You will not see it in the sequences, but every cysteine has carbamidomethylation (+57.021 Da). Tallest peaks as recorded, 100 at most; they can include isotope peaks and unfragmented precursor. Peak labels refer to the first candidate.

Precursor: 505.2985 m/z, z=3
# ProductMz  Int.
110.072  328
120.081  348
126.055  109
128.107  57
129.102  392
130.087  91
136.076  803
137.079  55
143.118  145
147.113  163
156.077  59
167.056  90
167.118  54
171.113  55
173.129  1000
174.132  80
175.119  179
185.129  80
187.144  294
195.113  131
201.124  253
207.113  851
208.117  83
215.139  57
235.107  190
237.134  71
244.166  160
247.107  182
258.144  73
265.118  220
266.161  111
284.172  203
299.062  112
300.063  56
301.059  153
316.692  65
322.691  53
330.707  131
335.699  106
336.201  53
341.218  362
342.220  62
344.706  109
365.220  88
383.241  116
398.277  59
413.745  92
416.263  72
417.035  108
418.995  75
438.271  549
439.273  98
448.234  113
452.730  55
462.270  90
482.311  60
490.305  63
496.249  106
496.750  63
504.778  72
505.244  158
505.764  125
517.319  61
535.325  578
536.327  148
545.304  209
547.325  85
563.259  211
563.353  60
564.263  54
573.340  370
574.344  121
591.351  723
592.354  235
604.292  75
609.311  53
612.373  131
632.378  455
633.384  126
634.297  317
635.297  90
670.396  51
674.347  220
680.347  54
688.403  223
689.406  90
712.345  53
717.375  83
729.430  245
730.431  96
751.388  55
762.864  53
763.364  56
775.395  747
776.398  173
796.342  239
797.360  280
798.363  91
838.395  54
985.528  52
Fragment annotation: 136.076 immonium Y, 591.351 b5+, 535.325 y5+, 438.271 y4+, 632.378 y6+, 129.102 y1-H2O+, 573.340 b5-H2O+, 341.218 y3+, 729.430 y7+, 592.354 b5+ M+1, 688.403 b6+, 147.113 y1+, 244.166 y2+, 536.327 y5+ M+1, 633.384 y6+ M+1, 574.344 b5-H2O+ M+1, 344.706 b6++, 335.699 b6-H2O++, 439.273 y4+ M+1, 730.431 y7+ M+1, 413.745 y8++, 130.087 y1-NH3+, 689.406 b6+ M+1, 462.270 y9++, 365.220 y7++, 316.692 y6++, 490.305 b4+, 342.220 y3+ M+1, 563.353 a5+, 137.079 immonium Y M+1, 171.113 y3++, 336.201 b6-H2O++ M+1, 670.396 b6-H2O+
ID: KVVYTPPPPPPPPK, very strong
Modifications: none
Chemical formula: C75H116N16O17
Calculated mass: 1512.8704 Da
Intensity explained: 40%
Bond coverage: 10 of 13
From protein: Uncharacterized protein (Dmel\CG32241, Q8IRB3)
Residues the ladder does not order: K1-Y4

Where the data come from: Derived from Drosophila melanogaster. Larval homogenates in DDM lysis buffer; anti-GFP MicroBead pull-down; on-column reduction, alkylation and trypsin/LysC digestion; nano-RP C18 LC, 60 min gradient; Q Exactive Plus Orbitrap with HCD; label-free quantification. The sample: material: third instar larvae; genotype: mef2-Gal4 > UAS-Nep4A::roGFP (muscle overexpression of GFP-tagged Nep4); treatment: bait: Nep4A::roGFP; extract: anti-GFP pull-down, on-bead tryptic digest. Digestion: trypsin.